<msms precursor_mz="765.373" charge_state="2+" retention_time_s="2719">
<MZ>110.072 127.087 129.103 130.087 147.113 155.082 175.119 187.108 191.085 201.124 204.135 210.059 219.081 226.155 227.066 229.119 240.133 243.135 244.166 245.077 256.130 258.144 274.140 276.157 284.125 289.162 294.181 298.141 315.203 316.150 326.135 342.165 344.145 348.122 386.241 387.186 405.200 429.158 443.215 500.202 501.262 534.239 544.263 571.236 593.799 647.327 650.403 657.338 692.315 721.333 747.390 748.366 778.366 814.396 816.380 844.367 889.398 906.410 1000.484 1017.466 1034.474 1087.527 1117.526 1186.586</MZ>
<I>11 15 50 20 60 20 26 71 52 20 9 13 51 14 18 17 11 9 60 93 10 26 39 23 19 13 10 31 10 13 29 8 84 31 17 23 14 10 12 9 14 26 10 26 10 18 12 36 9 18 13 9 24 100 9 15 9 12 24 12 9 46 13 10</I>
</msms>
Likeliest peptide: EDVVSK[Carboxymethyl]PTDDAAPK, probability 75%
Interpreted peaks: 129.10 (y1-H2O) | 130.09 (y1-NH3) | 147.11 (y1) | 187.11 (internal-VS) | 226.16 (y2-H2O) | 227.07 (b2-H2O) | 240.13 (internal-AAP) | 244.17 (y2) | 245.08 (b2) | 256.13 (internal-SK[Carboxymethyl]-H2O) | 274.14 (internal-SK[Carboxymethyl]) | 315.20 (y3) | 316.15 (a3) | 326.14 (b3-H2O) | 344.15 (b3) | 386.24 (y4) | 443.22 (b4) | 500.20 (internal-PTDDA) | 501.26 (y5) | 544.26 (y10^2) | 571.24 (internal-PTDDAA) | 593.80 (y11^2) | 692.32 (b13^2) | 814.40 (y8) | 1000.48 (y9) | 1087.53 (y10) | 1186.59 (y11)

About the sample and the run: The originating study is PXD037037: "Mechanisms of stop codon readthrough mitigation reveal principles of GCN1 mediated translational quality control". The study covers Caenorhabditis elegans and Homo sapiens. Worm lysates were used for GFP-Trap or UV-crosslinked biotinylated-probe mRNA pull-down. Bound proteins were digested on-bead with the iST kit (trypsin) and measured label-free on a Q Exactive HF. Proteolytic enzyme: trypsin. Fragmentation was carried out by HCD, with Q Exactive HF as the instrument.